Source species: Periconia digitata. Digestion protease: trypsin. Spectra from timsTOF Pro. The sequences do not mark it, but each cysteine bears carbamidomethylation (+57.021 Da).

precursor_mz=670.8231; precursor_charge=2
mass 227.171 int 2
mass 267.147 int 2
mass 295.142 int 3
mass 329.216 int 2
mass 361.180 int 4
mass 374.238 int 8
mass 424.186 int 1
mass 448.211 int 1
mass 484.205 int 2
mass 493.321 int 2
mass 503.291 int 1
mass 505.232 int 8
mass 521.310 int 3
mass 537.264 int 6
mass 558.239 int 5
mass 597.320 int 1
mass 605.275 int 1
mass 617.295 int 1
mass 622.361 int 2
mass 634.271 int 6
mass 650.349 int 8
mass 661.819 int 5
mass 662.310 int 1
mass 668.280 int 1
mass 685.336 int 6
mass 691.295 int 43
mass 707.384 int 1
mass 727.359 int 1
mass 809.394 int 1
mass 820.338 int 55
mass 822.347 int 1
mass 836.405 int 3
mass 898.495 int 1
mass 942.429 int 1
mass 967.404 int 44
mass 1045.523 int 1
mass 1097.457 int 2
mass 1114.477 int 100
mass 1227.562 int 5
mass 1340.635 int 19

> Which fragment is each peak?
361.180 y3 +GER
448.211 y4 +S
505.232 y5 +G
634.271 y6 +E
691.295 y7 +G
820.338 y8 +E
967.404 y9 +F
484.205 y9^2
1114.477 y10 +F
1227.562 y11 +I
227.171 b2 +LI
374.238 b3 +F
521.310 b4 +F
650.349 b5 +E
707.384 b6 +G
836.405 b7 +E
1097.457 y10-17
605.275 y11-18^2
503.291 b4-18
661.819 precursor-18^2
662.310 precursor-17^2
1340.635 precursor
267.147 internal FF-28
295.142 internal FF
424.186 internal FFE
537.264 internal IFFE

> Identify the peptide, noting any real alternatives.
LIFFEGEGSGER
Conf.: secure

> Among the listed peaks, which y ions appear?
y3, y4, y5, y6, y7, y8, y9, y10 and y11.